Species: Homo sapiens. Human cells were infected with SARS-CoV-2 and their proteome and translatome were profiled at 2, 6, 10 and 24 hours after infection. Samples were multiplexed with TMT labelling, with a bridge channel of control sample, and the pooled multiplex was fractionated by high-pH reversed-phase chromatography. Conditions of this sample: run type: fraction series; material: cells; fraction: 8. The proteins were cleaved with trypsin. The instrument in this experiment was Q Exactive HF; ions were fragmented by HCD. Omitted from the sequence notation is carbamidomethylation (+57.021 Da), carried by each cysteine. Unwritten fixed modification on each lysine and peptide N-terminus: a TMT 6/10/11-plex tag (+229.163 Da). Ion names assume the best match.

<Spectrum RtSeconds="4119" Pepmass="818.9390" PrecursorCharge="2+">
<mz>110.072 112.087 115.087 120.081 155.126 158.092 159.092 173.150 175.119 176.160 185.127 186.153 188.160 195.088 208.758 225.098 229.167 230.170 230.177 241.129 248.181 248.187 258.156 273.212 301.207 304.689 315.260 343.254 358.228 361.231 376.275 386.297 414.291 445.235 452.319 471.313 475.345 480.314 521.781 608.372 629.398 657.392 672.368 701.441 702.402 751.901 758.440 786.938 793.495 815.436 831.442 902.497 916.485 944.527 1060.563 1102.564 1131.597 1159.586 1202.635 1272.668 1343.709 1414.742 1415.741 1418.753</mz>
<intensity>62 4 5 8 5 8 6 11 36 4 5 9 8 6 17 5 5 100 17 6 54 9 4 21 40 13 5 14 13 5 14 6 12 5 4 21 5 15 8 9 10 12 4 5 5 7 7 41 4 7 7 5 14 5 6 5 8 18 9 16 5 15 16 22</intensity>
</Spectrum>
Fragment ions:
- 112.087: imm R-NH3
- 158.092: y1-NH3
- 159.092: imm W
- 175.119: y1
- 230.170: whole tag
- 258.156: y2-CH4SO
- 273.212: a1
- 301.207: b1
- 386.297: a2
- 414.291: b2
- 471.313: b3
- 629.398: a4
- 657.392: b4
- 758.440: b5
- 786.938: parent-CH4SO²⁺
- 815.436: y9-CH4SO
- 902.497: b7
- 916.485: y10-CH4SO
- 1060.563: b9
- 1102.564: y11-CH4SO
- 1131.597: b10
- 1159.586: y12-CH4SO
- 1202.635: b11
- 1272.668: y13-CH4SO
Likeliest peptide: ALGWTGSTGAALM(ox)R
ID confidence: confident
Modified residues: oxidation on M13 | Chemical formula: C68[13C]4H118N19[15N]O21S | Calculated mass: 1635.8606 Da | Error: +1.8 ppm | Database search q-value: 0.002 | Organism: Homo sapiens